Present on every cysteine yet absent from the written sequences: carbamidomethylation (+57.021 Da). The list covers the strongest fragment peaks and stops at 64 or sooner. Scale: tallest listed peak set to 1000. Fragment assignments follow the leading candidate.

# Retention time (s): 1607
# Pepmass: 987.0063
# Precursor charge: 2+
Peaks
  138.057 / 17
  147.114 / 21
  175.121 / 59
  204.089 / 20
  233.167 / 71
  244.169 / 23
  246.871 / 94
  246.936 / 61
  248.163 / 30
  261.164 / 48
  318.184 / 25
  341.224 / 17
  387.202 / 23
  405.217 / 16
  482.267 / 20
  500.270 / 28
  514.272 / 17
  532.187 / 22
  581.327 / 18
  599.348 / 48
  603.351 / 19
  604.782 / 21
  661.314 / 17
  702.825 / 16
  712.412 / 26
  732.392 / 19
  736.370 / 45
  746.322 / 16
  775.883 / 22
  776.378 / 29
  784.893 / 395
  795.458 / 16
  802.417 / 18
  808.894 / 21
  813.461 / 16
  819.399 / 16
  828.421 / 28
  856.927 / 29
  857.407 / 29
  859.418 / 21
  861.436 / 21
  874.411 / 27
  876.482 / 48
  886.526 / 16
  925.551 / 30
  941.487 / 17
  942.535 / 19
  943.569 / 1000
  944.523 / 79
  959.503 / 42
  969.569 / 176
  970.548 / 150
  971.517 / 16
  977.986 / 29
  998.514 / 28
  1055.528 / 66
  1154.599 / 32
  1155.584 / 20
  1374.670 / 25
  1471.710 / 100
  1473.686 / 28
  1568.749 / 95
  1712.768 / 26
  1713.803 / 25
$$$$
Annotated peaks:
y1+ +K 147.114
y2+ +T 248.163
y6+ 603.351
y7+ +E 732.392
y8+ +E 861.436
y9+ +H 998.514
y10+ +G 1055.528
y11+ +V 1154.599
y13+ +GY 1374.670
y14+ +P 1471.710
y14++ 736.370
y15+ +P 1568.749
y15++ 784.893
y16++ +S 828.421
y17++ +G 856.927
b2+ +FI 261.164
b3+ +G 318.184
b4+ +S 405.217
b8+ 819.399
y15-H2O++ 775.883
y15-NH3++ 776.378
b4-H2O+ 387.202
a2+ 233.167
p-H2O++ 977.986
internal PPGYV 514.272
Candidate peptides:
1. FIGSPPGYVGHEEGGQLTK [almost certain, 99%]
Modified residues: none
Share of listed intensity explained: 35%
Protein: Mitochondrial disaggregase (CLPB, Q9H078)
Position in protein: 423-441
Measured neutral mass: 1971.998 Da
Order taken from the database: F1-I2, G7-Y8, G14-L17

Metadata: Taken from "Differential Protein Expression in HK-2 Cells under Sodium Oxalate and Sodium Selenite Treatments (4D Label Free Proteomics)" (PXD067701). The specimen is from Homo sapiens. Sample conditions: strain: HK-2; material: cells. Proteins were cut into peptides with trypsin. Instrument used: Q Exactive. Fragmentation used: HCD.